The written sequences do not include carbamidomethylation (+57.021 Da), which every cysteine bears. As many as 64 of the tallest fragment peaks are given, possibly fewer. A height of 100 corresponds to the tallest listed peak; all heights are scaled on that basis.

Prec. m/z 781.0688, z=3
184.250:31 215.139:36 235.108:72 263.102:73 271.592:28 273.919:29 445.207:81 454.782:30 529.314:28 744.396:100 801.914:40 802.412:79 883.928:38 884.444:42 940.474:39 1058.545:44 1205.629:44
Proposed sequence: DFVTIYGPDKFTNVTNGVTPR
Confidence in the match: 90%
Modifications: none; Chemical formula: C106H161N27O33; Theoretical neutral mass: 2340.1750 Da; Bond coverage: 6 of 20; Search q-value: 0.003; Protein's organism: Aspergillus brasiliensis; Precursor neutral mass: 2340.185 Da; Stretches of unproven order: D1-F2, V3-Y6, G7-K10, T12-V14, T15-N16, G17-R21
Peak assignments: y5 at 529.314, y7 at 744.396, y10 at 1058.545, y11 at 1205.629, y15++ at 801.914, b2 at 263.102, y9-NH3 at 940.474, b4-H2O at 445.207, a2 at 235.108, internal-TI at 215.139

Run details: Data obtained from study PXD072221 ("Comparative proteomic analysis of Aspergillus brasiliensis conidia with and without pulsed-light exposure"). The sample analysed here came from Aspergillus brasiliensis CBS 101740. Sample details: strain: CBS 101740; material: conidia; treatment: untreated control; dose: 0 J/cm2. The peptides result from digestion with trypsin. The data come from Q Exactive HF.